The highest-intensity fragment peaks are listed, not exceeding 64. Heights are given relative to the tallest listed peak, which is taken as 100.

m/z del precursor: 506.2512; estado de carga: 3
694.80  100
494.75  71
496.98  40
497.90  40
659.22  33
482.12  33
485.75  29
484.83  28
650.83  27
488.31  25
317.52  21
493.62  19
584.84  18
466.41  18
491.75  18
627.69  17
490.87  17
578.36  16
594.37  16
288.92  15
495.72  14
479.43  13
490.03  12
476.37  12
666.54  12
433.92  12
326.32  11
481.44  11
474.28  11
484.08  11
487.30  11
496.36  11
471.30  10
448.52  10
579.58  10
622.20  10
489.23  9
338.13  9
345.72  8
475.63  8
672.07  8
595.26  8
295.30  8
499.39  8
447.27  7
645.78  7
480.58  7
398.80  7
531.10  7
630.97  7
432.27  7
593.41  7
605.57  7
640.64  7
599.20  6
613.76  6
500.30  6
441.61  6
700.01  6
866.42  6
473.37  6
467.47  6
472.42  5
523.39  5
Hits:
  KATE[Carbamidomethyl]YASDQKYR (unlikely)
Identified fragments: 338.13 -> y2, 466.41 -> y3, 594.37 -> y4, 398.80 -> y6^2+, 659.22 -> y10^2+, 694.80 -> y11^2+, 487.30 -> b4, 672.07 -> b11^2+, 467.47 -> y3 isotope, 595.26 -> y4 isotope

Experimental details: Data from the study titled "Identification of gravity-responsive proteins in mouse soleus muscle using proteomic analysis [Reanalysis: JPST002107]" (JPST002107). This sample is of Mus musculus origin. Recorded for this sample: strain: C57BL/6J; material: soleus muscle; treatment: hindlimb unloading. The proteins underwent trypsin digestion. Note that the instrument was LTQ Orbitrap Elite. MS2 resolution: low (0.5 m/z tolerance).